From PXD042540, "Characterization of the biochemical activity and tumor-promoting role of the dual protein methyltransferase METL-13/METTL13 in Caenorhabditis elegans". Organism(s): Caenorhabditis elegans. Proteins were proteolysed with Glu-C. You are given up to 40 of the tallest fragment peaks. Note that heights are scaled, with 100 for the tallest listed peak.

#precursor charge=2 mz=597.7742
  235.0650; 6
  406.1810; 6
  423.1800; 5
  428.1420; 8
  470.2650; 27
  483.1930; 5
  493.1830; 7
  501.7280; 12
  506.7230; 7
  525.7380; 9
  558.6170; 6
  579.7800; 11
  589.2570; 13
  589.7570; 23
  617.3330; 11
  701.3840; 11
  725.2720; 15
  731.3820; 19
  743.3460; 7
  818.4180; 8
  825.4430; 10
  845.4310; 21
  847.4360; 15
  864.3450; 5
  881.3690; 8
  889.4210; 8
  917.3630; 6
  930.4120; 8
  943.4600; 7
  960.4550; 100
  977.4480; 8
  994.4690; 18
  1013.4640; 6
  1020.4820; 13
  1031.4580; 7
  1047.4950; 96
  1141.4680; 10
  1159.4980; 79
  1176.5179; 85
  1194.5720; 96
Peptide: AEIRFNNDSE
Chance of being right: 0.99
PTMs: none | Chemical formula: C49H75N15O20 | Calculated monoisotopic mass: 1193.5313 Da | Error: +2.1 ppm | Matched intensity: 41% | Bonds covered: 8 of 9 | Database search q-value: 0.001 | Taxon: Caenorhabditis elegans | Precursor neutral mass: 1193.534 Da | Specificity: one end was not made by the enzyme | Order not fixed by the main ion series: A1-E2
Ions assigned: 960.4550 -> b(8) | 1047.4950 -> b(9) | 470.2650 -> b(4) | 845.4310 -> b(7) | 731.3820 -> b(6) | 994.4690 -> y(8) | 725.2720 -> y(6) | 589.2570 -> p-NH3(2+) | 617.3330 -> b(5) | 881.3690 -> y(7) | 977.4480 -> y(8)-NH3 | 864.3450 -> y(7)-NH3